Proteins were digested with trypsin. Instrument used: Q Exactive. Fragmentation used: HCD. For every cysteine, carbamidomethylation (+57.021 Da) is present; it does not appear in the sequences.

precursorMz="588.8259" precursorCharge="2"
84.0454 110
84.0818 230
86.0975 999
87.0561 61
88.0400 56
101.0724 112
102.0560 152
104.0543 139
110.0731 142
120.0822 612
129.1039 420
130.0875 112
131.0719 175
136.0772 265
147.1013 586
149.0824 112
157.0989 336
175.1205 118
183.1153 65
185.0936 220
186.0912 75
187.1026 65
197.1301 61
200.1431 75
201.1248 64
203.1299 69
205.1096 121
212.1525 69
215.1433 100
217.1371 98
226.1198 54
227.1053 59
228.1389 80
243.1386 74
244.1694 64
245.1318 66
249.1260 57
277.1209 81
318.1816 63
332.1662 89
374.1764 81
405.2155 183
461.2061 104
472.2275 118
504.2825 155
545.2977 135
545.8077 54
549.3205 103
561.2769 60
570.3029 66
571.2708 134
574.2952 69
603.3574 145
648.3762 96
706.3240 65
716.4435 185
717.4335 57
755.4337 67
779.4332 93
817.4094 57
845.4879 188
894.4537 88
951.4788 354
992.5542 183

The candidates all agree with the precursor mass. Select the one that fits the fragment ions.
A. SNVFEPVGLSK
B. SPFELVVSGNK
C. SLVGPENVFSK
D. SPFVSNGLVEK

The peptide is SPFELVVSGNK (B). The b and y ions that match come to 1 for A, 12 for B, 2 for C and 5 for D.

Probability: 0.99
Fragment assignments: y3 (318.1816); y4 (405.2155); y5 (504.2825); y6 (603.3574); y7 (716.4435); y8 (845.4879); y9 (992.5542); y10^2+ (545.2977); b2 (185.0936); b3 (332.1662); b4 (461.2061); b5 (574.2952); y1-H2O (129.1039); y1-NH3 (130.0875); a2 (157.0989); int. EL-CO (215.1433); int. PF-CO (217.1371); int. EL (243.1386); int. PF (245.1318); int. FE-CO (249.1260); int. FE (277.1209); int. PFE (374.1764); E-H2O immonium (84.0454); K-NH3 immonium (84.0818); L/I immonium (86.0975); N immonium (87.0561); E immonium (102.0560); F immonium (120.0822)